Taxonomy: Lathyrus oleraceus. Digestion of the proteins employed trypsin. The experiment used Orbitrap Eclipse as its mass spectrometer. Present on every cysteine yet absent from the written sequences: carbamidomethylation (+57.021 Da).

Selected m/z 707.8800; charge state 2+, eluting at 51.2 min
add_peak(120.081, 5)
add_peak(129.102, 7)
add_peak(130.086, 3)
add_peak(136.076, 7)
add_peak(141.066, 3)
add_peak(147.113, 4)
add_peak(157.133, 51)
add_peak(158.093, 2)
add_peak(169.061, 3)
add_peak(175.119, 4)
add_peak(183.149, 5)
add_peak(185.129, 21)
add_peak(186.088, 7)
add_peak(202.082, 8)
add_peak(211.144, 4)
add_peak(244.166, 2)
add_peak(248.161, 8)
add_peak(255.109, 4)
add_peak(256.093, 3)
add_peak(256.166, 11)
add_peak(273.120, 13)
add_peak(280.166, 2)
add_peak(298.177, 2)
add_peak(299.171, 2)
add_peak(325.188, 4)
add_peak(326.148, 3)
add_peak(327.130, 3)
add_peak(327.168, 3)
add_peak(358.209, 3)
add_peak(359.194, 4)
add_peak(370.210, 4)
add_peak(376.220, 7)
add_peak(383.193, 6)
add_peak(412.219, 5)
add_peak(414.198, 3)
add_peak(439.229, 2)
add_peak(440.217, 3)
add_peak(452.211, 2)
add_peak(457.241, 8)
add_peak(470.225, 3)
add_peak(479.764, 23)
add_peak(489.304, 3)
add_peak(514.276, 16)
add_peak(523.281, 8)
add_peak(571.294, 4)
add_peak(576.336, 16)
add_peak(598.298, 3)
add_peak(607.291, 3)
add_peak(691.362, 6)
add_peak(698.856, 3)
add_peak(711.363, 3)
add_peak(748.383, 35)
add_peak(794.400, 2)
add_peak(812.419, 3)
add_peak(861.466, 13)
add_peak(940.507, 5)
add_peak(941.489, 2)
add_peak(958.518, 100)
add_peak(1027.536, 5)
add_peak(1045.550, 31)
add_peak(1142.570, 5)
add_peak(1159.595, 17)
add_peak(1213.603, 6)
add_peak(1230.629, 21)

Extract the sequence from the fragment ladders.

Neutral precursor mass: 1413.745 Da, from m/z 707.8800 at charge 2+.

y ladder from the C-terminus, baseline water + proton = 19.018:
y1 147.113: +128.095 = K
y2 248.161: +101.048 = T
y3 376.220: +128.059 = Q
y4 489.304: +113.084 = L/I
y5 576.336: +87.032 = S
y6 691.362: +115.026 = D
y7 748.383: +57.021 = G
y8 861.466: +113.083 = L/I
y9 958.518: +97.052 = P
y10 1045.550: +87.032 = S
y11 1159.595: +114.045 = N
y12 1230.629: +71.034 = A
From the last y ion to the whole peptide (MH+): 184.12 = tentatively A + L/I, order unknown

b ladder, read from the N-terminal end, beginning with a proton (1.007):
b2 185.129: +184.122 = tentatively A + L/I, order unknown
b3 256.166: +71.037 = A
b4 370.210: +114.044 = N
b5 457.241: +87.031 = S

Result: <gap 184.122>ANSPLGDSLQTK, incomplete where a mass is shown. Read L as L or I.

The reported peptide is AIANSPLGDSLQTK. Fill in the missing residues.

184.122: AI, 184.121 by calculation
The whole peptide comes to 1413.746 Da, against 1413.745 measured.

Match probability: 0.99
Peak labels:
m/z 129.102: y1-H2O
m/z 130.086: y1-NH3
m/z 147.113: y1
m/z 157.133: a2
m/z 158.093: internal-AN-CO
m/z 183.149: internal-PL-CO
m/z 185.129: b2
m/z 186.088: internal-AN
m/z 202.082: internal-NS
m/z 211.144: internal-PL
m/z 248.161: y2
m/z 255.109: internal-ANS-H2O
m/z 256.166: b3
m/z 273.120: internal-ANS
m/z 280.166: internal-SPL-H2O
m/z 298.177: internal-SPL
m/z 299.171: internal-IAN
m/z 358.209: y3-H2O
m/z 359.194: y3-NH3
m/z 370.210: b4
m/z 376.220: y3
m/z 383.193: internal-PLGD
m/z 412.219: internal-NSPL
m/z 439.229: b5-H2O
m/z 440.217: b5-NH3
m/z 457.241: b5
m/z 470.225: internal-PLGDS
m/z 479.764: y9++
m/z 489.304: y4
m/z 514.276: y10-H2O++
m/z 523.281: y10++
m/z 571.294: y11-H2O++
m/z 576.336: y5
m/z 691.362: y6
m/z 748.383: y7
m/z 861.466: y8
m/z 940.507: y9-H2O
m/z 941.489: y9-NH3
m/z 958.518: y9
m/z 1027.536: y10-H2O
m/z 1045.550: y10
m/z 1142.570: y11-NH3
m/z 1159.595: y11
m/z 1213.603: y12-NH3
m/z 1230.629: y12